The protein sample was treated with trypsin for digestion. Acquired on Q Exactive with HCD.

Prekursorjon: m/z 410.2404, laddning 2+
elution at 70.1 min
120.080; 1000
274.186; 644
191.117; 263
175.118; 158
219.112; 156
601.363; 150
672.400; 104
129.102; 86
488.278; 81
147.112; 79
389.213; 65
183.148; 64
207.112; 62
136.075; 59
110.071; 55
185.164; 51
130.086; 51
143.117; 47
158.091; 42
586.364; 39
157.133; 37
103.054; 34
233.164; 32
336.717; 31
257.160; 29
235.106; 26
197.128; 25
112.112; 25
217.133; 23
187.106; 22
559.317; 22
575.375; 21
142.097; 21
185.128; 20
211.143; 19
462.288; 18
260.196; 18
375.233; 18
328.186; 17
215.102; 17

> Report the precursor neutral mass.
818.466 Da. Working: subtract the proton mass 1.00728 from the m/z, then multiply by 2.

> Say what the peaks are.
y1 (175.118), y2 (274.186), y3 (389.213), y4 (488.278), y5 (601.363), y6 (672.400), b2 (219.112), y1-NH3 (158.091), y2-NH3 (257.160), a2 (191.117), int. AI-CO (157.133), int. AI (185.128), int. VD-CO (187.106), int. VD (215.102), int. IVD (328.186), Imm-F (120.080)

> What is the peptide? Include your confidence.
FAIVDVR
Conf.: very high
Also possible: -

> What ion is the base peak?
m/z 120.080 is due to Imm-F, that is, the immonium ion of phenylalanine.

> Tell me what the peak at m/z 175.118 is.
Peak at m/z 175.118, assigned y1: the last residue (R), charge 1+.